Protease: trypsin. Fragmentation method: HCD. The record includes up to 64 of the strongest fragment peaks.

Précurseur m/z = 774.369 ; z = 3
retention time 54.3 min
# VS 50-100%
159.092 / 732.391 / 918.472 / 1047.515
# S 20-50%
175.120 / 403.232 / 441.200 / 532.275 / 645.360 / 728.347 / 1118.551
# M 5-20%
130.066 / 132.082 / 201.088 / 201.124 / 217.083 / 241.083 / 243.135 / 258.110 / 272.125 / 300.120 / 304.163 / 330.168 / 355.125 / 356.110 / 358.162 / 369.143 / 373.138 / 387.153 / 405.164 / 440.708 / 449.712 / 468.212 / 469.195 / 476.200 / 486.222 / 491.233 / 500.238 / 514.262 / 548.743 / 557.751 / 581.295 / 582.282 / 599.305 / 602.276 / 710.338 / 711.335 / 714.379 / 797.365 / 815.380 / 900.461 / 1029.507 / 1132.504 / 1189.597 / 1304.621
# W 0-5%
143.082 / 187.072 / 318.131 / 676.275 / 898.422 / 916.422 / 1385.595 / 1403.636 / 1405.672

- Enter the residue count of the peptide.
  20 residues.

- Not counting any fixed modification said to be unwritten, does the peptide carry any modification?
  No modifications to list.

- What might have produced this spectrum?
  1. QEDILESTTDAAEWSLEVER	confident

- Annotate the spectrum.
  int AA at 143.082, immonium W at 159.092, y(1) at 175.120, int DA at 187.072, int AE at 201.088, int SL at 201.124, int ES at 217.083, b(2)-NH3 at 241.083, int LE at 243.135, b(2) at 258.110, int AAE at 272.125, int EST-H2O at 300.120, y(2) at 304.163, int EST at 318.131, int LES at 330.168, b(3)-H2O at 355.125, b(3)-NH3 at 356.110, int EDI at 358.162, b(3) at 373.138, int DAAE at 387.153, y(3) at 403.232, int STTD at 405.164, b(4)-H2O at 468.212, b(4)-NH3 at 469.195, b(4) at 486.222, y(4)-H2O at 514.262, y(4) at 532.275, b(5)-H2O at 581.295, b(5)-NH3 at 582.282, b(5) at 599.305, y(5) at 645.360, b(6)-H2O at 710.338, y(6)-H2O at 714.379, b(6) at 728.347, y(6) at 732.391, b(7) at 815.380, b(8)-H2O at 898.422, y(7)-H2O at 900.461, b(8) at 916.422, y(7) at 918.472, y(8)-H2O at 1029.507, y(8) at 1047.515, y(9) at 1118.551, b(10) at 1132.504, y(10) at 1189.597, y(11) at 1304.621, b(13) at 1403.636, y(12) at 1405.672

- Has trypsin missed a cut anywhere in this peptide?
  No.